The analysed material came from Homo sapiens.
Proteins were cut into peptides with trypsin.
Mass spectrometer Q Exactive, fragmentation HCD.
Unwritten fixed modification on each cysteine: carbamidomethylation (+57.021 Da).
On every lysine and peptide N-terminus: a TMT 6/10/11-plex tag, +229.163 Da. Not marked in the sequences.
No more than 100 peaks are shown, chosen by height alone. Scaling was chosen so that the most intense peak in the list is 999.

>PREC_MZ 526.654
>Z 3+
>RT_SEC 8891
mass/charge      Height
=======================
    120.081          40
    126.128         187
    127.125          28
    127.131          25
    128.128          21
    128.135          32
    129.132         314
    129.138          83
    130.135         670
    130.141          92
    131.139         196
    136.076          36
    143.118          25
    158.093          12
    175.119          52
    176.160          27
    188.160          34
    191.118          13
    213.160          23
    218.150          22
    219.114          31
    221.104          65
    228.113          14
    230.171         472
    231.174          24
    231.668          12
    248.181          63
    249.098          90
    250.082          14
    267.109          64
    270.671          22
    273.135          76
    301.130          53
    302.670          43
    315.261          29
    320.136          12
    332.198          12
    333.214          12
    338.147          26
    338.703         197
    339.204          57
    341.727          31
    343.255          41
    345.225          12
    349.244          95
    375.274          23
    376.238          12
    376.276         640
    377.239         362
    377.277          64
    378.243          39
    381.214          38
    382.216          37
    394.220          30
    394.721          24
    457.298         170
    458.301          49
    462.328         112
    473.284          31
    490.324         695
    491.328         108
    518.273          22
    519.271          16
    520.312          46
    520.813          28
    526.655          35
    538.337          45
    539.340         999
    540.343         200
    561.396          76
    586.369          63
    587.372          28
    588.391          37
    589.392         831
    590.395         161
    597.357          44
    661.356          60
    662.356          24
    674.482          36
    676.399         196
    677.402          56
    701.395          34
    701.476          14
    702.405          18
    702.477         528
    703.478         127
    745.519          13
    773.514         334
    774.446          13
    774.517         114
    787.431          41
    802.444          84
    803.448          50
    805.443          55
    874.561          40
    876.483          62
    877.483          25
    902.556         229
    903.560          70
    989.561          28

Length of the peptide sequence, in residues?
9 amino acid residues.

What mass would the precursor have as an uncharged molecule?
Subtract 1.00728 from the m/z and multiply the result by 3: 1576.940 Da.

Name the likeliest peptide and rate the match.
{"FIVLAEHYK": "99%"}

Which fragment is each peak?
- 120.081: immonium F
- 126.128: reporter
- 127.125: reporter
- 127.131: reporter
- 128.128: reporter
- 128.135: reporter
- 129.132: reporter
- 129.138: reporter
- 130.135: reporter
- 130.141: reporter
- 131.139: reporter
- 136.076: immonium Y
- 213.160: IV internal
- 230.171: whole tag
- 231.174: whole tag+i
- 249.098: EH-18 internal
- 267.109: EH internal
- 273.135: HY-28 internal
- 301.130: HY internal
- 320.136: AEH-18 internal
- 338.147: AEH internal
- 338.703: y3(2+)
- 339.204: y3(2+)+i
- 349.244: a1
- 376.276: y1
- 377.239: b1
- 377.277: y1+i
- 378.243: b1+i
- 394.220: y4-18(2+)
- 394.721: y4-18(2+)+i
- 462.328: a2
- 490.324: b2
- 491.328: b2+i
- 520.312: b7(2+)
- 520.813: b7(2+)+i
- 526.655: parent(3+)
- 539.340: y2
- 540.343: y2+i
- 561.396: a3
- 589.392: b3
- 590.395: b3+i
- 674.482: a4
- 676.399: y3
- 677.402: y3+i
- 702.477: b4
- 703.478: b4+i
- 745.519: a5
- 773.514: b5
- 774.517: b5+i
- 787.431: y4-18
- 805.443: y4
- 874.561: a6
- 876.483: y5
- 877.483: y5+i
- 902.556: b6
- 903.560: b6+i
- 989.561: y6

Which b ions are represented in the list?
b1, b2, b3, b4, b5, b6 and b7.